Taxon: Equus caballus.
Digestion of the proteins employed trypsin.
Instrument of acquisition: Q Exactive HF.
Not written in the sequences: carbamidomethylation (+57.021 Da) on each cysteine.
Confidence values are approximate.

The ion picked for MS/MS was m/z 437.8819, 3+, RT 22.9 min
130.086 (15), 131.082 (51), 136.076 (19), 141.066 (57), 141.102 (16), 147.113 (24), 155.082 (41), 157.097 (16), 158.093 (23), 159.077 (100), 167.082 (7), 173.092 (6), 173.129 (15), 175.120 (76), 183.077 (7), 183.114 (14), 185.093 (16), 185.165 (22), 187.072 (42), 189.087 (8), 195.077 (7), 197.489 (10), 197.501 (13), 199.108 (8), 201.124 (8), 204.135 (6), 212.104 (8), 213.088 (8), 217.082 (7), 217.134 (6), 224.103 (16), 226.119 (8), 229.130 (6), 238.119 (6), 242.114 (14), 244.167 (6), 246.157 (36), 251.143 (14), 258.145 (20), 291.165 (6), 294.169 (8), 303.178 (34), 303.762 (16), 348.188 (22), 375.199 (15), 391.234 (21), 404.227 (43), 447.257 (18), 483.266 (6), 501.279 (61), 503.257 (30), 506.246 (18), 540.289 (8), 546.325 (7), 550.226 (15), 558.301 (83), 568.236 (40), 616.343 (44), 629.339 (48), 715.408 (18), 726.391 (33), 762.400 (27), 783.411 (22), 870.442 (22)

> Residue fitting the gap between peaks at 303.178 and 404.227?
Here the gap is 101.049, a match for threonine (T) with its residue mass of 101.048.

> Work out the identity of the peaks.
155.082 -> GP internal, 157.097 -> PS-CO internal, 158.093 -> y1-NH3, 159.077 -> a2, 167.082 -> PS-H2O internal, 175.120 -> y1, 185.093 -> PS internal, 187.072 -> b2, 199.108 -> PT internal, 224.103 -> GPS-H2O internal, 226.119 -> GPA internal, 229.130 -> y2-NH3, 242.114 -> GPS internal, 246.157 -> y2, 251.143 -> y5++, 303.178 -> y3, 404.227 -> y4, 483.266 -> y5-H2O, 501.279 -> y5, 540.289 -> y6-H2O, 558.301 -> y6, 568.236 -> b7-H2O, 629.339 -> y7, 726.391 -> y8, 783.411 -> y9, 870.442 -> y10

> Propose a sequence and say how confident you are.
GETGPSGPAGPTGAR - 99%

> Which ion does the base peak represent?
The ion a2 accounts for m/z 159.077: the first 2 residues (GE), charge 1+, minus CO.

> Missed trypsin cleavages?
No, none.

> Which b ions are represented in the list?
b2.